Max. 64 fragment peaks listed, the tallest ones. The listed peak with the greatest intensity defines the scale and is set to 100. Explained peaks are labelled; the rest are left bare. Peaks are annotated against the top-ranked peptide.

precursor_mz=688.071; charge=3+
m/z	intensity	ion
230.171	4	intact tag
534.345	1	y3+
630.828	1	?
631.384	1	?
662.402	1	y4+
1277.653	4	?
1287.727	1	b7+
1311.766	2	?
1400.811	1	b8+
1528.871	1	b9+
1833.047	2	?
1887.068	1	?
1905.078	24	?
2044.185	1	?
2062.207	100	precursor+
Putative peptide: (+229.16)-AELEEK(+229.16)ELQASK(+229.16)
Estimated confidence: 90%
Mods: a TMT 6/10/11-plex tag on the N-terminus, a TMT 6/10/11-plex tag on K6 and a TMT 6/10/11-plex tag on K12
Elemental formula: C82[13C]12H159N18[15N]3O29
Matched intensity: 74%
Backbone bonds with an ion: 3 of 11
Taxon: Mus musculus

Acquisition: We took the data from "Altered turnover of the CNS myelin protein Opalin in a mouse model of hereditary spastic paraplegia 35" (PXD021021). The sample is from Mus musculus. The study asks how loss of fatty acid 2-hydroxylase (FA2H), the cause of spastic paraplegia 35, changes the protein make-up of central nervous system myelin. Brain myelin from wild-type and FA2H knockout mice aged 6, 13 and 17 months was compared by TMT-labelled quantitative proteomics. Experimental condition: material: brain myelin; mixed conditions: wild type and FA2H knockout at 6, 13 and 17 months. Peptides were generated by digestion with trypsin. The instrument was LTQ Orbitrap Velos. These are deconvoluted peaks, so an ion of higher charge, the precursor included, can appear at its 1+ m/z.